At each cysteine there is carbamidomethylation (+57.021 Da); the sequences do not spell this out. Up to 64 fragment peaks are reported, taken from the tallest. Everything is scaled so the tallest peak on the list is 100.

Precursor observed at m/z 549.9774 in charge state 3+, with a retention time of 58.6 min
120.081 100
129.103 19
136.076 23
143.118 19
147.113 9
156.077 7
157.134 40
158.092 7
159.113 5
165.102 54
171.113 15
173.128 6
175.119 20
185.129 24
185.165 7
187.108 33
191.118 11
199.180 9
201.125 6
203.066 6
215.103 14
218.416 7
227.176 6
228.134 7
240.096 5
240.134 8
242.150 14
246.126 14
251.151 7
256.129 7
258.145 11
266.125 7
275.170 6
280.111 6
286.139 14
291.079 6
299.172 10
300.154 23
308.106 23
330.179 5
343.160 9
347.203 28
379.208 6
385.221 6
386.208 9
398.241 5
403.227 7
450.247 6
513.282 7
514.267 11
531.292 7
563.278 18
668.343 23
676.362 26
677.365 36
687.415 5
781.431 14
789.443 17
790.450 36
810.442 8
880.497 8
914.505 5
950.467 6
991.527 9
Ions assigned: 147.113 y_1 +K, 275.170 y_2 +Q, 403.227 y_3 +Q, 531.292 y_4 +Q, 668.343 y_5 +H, 781.431 y_6 +L, 880.497 y_7 +V, 185.129 b_2 +LA, 300.154 b_3 +D, 129.103 y_1-H2O, 258.145 y_2-NH3, 385.221 y_3-H2O, 386.208 y_3-NH3, 514.267 y_4-NH3, 991.527 y_8-NH3, 157.134 a_2, 228.134 int. VAG, 242.150 int. AGI, 286.139 int. ADV, 299.172 int. GIQ, 343.160 int. DVAG, 379.208 int. LHQ, 398.241 int. GIQV
Best match: LADVAGIQVLHQQQK, probability 99%
Mods: none; Formula: C72H122N22O22; Calculated mass: 1646.9104 Da; Explained intensity: 31%; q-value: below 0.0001; From protein: Acetolactate synthase isozyme II small subunit (ilvM, B4F1U1); Taxon: Proteus mirabilis
Likely interfering peptide: FCIITDTAR, 2+, precursor 548.78. Ions: 175.119 y_1, 308.106 b_2, 347.203 y_3, 563.278 y_5, 676.362 y_6, 789.443 y_7

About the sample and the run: Organisms in this study: Candida albicans and Proteus mirabilis HI4320. Recorded for this sample: strain: HI4320; medium: KBM cell culture medium; treatment: none (unconditioned medium); time: 5 h. Protease: trypsin. The measurements were made on Q Exactive HF.